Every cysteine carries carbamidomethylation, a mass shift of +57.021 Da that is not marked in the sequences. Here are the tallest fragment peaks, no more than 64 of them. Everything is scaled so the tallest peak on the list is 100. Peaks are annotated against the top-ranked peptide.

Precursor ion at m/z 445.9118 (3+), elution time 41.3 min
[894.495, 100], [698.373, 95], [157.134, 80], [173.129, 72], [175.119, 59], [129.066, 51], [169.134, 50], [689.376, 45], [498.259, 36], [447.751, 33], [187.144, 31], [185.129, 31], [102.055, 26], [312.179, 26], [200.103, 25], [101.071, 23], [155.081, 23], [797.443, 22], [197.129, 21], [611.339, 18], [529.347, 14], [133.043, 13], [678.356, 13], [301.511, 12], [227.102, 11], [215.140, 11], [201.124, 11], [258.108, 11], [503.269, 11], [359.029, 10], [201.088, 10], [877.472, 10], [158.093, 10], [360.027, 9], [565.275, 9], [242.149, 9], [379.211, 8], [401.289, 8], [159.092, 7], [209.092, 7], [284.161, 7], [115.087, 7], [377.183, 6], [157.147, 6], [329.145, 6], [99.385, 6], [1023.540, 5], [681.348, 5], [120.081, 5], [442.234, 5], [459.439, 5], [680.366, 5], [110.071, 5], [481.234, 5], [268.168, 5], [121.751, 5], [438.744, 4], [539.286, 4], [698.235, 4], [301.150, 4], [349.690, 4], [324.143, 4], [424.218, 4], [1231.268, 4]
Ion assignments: 101.071 (int AG-CO), 102.055 (E immonium), 110.071 (H immonium), 129.066 (int AG), 157.134 (a2), 158.093 (y1-NH3), 159.092 (W immonium), 169.134 (int PV-CO), 173.129 (int SL-CO), 175.119 (y1), 185.129 (b2), 197.129 (int PV), 200.103 (int AGA), 201.088 (int AE), 201.124 (int SL), 209.092 (int EP-H2O), 227.102 (int EP), 242.149 (b3), 258.108 (int GAE), 284.161 (int PVS), 312.179 (y2), 324.143 (int WH), 329.145 (int AGAE), 349.690 (y5^2), 424.218 (b5-H2O), 438.744 (y7-H2O^2), 442.234 (b5), 447.751 (y7^2), 481.234 (y3-NH3), 498.259 (y3), 503.269 (y8-H2O^2), 539.286 (b6), 611.339 (y4), 680.366 (y5-H2O), 681.348 (y5-NH3), 698.373 (y5), 797.443 (y6), 877.472 (y7-NH3), 894.495 (y7), 1023.540 (y8)
Top candidate: LAGAEPVSLWHR (near certain, 99%)
PTMs: none; Molecular formula: C61H94N18O16; Calculated monoisotopic mass: 1334.7095 Da; Matched intensity: 78%; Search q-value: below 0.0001; Observed mass: 1334.714 Da

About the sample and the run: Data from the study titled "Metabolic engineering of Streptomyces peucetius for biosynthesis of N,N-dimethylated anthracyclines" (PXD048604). The sample was sourced from Streptomyces peucetius subsp. caesius. Peptides were generated by digestion with trypsin. Which instrument and fragmentation? Q Exactive HF and HCD.